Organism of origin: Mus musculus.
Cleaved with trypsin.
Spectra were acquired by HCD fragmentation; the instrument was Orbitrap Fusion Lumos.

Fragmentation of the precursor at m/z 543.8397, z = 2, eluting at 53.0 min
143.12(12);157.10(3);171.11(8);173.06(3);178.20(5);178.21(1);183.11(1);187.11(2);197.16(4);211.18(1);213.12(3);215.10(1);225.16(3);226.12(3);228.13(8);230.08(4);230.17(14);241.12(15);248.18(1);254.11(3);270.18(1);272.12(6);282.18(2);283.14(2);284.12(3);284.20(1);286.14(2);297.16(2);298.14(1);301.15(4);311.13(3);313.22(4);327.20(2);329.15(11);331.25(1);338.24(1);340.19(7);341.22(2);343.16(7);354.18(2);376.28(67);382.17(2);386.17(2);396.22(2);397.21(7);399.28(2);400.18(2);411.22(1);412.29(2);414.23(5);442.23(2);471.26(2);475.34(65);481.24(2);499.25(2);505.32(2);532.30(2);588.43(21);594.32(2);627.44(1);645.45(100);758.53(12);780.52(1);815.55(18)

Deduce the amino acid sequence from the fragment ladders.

With a charge of 2+, the precursor at m/z 543.8397 amounts to 1085.665 Da as a neutral molecule.

y ladder (C-terminus first), start = water + proton (19.018):
y1 376.28: +357.26 = K(+229.16)
y2 475.34: +99.06 = V
y3 588.43: +113.09 = L/I
y4 645.45: +57.02 = G
y5 758.53: +113.08 = L/I
y6 815.55: +57.02 = G
Interval from the last y ion to the full peptide (MH+): 271.12 = tentatively D + R, order unknown

b ladder from the N-terminus, baseline proton = 1.007:
b2 173.06: +172.05 = tentatively D + G, order unknown
b3 272.12: +99.06 = V
b4 329.15: +57.03 = G
b5 442.23: +113.08 = L/I
b6 499.25: +57.02 = G
Subtracting water and the last b ion from MH+: 569.41 = a gap, left open

That gives <gap 172.05>VGLGLVK(tmt); these steps do not settle the rest. L = Leu or Ile.

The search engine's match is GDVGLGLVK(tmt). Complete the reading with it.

GD accounts for the 172.05 gap (calc. 172.048).
The peptide's calculated mass is 1085.665 Da.

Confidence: secure, 99%
Peak annotations:
143.12  int GL-CO
157.10  int VG
171.11  int GL
173.06  b(2)
187.11  int DV-CO
215.10  int DV
228.13  int GLG
230.17  whole tag
254.11  b(3)-H2O
270.18  int VGL
272.12  b(3)
284.20  int LGL
301.15  a(4)
311.13  b(4)-H2O
327.20  int VGLG
329.15  b(4)
341.22  int GLGL
376.28  y(1)
414.23  a(5)
442.23  b(5)
471.26  a(6)
475.34  y(2)
481.24  b(6)-H2O
499.25  b(6)
588.43  y(3)
594.32  b(7)-H2O
627.44  y(4)-H2O
645.45  y(4)
758.53  y(5)
815.55  y(6)